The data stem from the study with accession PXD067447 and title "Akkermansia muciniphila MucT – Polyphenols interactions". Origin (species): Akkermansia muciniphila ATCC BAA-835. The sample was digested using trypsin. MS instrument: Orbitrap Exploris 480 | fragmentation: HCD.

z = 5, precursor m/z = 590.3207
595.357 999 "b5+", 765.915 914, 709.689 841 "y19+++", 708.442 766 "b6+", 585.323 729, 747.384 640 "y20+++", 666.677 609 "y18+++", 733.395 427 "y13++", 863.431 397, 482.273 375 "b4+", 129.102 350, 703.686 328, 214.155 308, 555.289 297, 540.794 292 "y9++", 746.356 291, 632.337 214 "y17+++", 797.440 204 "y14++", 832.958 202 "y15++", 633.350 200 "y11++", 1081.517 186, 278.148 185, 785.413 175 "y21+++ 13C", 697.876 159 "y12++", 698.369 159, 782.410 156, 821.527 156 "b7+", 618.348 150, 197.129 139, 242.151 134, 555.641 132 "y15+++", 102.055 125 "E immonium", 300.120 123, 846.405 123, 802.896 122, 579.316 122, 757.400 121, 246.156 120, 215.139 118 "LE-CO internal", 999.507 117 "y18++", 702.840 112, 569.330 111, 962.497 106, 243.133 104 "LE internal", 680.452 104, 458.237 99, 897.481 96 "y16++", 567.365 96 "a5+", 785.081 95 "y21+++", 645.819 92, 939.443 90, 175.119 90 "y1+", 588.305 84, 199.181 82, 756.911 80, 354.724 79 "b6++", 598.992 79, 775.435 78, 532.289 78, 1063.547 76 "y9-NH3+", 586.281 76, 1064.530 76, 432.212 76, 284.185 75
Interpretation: PRDIIILECTEAKAEGKPTSRYVTTR
Probability correct: 0.99
Other possibilities: -
Formula: C127H215N37O41S; Calculated monoisotopic mass: 2946.5597 Da; Precursor mass error: +2.5 ppm; Matched intensity: 52%; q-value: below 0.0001; Species: Akkermansia muciniphila; Order taken from the database: P1-I4, G16-K17, P18-T25